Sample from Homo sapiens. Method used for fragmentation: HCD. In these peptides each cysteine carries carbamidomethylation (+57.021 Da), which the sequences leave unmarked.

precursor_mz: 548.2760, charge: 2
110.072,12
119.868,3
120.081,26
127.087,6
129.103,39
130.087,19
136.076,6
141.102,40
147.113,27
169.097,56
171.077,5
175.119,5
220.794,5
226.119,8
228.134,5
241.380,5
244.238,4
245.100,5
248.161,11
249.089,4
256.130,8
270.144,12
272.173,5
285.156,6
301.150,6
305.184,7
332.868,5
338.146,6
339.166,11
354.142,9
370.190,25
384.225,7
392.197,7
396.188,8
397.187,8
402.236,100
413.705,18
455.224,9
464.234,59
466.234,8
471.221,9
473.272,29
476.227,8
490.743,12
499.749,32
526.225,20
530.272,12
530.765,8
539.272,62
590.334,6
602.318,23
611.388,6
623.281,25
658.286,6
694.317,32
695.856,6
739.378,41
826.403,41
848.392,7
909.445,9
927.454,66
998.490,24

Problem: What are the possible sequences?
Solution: PATSHEAPGTK (99%)

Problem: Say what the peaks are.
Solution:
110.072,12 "Imm-H"
119.868,3 "unassigned"
120.081,26 "unassigned"
127.087,6 "unassigned"
129.103,39 "y1-18"
130.087,19 "y1-17"
136.076,6 "unassigned"
141.102,40 "a2"
147.113,27 "y1"
169.097,56 "b2"
171.077,5 "unassigned"
175.119,5 "unassigned"
220.794,5 "unassigned"
226.119,8 "APG internal"
228.134,5 "y5-18^2"
241.380,5 "unassigned"
244.238,4 "unassigned"
245.100,5 "unassigned"
248.161,11 "y2"
249.089,4 "unassigned"
256.130,8 "PGT internal"
270.144,12 "b3"
272.173,5 "unassigned"
285.156,6 "unassigned"
301.150,6 "unassigned"
305.184,7 "y3"
332.868,5 "unassigned"
338.146,6 "HEA internal"
339.166,11 "b4-18"
354.142,9 "SHE internal"
370.190,25 "y7^2"
384.225,7 "y4-18"
392.197,7 "unassigned"
396.188,8 "b8^2"
397.187,8 "ATSH internal"
402.236,100 "y4"
413.705,18 "y8^2"
455.224,9 "y9-18^2"
464.234,59 "y9^2"
466.234,8 "unassigned"
471.221,9 "unassigned"
473.272,29 "y5"
476.227,8 "b5-18"
490.743,12 "y10-18^2"
499.749,32 "y10^2"
526.225,20 "unassigned"
530.272,12 "unassigned"
530.765,8 "unassigned"
539.272,62 "precursor-18^2"
590.334,6 "unassigned"
602.318,23 "y6"
611.388,6 "unassigned"
623.281,25 "b6"
658.286,6 "unassigned"
694.317,32 "b7"
695.856,6 "unassigned"
739.378,41 "y7"
826.403,41 "y8"
848.392,7 "b9"
909.445,9 "y9-18"
927.454,66 "y9"
998.490,24 "y10"

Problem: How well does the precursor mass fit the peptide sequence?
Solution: Since the calculated m/z is 548.2751, the error works out to +1.7 ppm.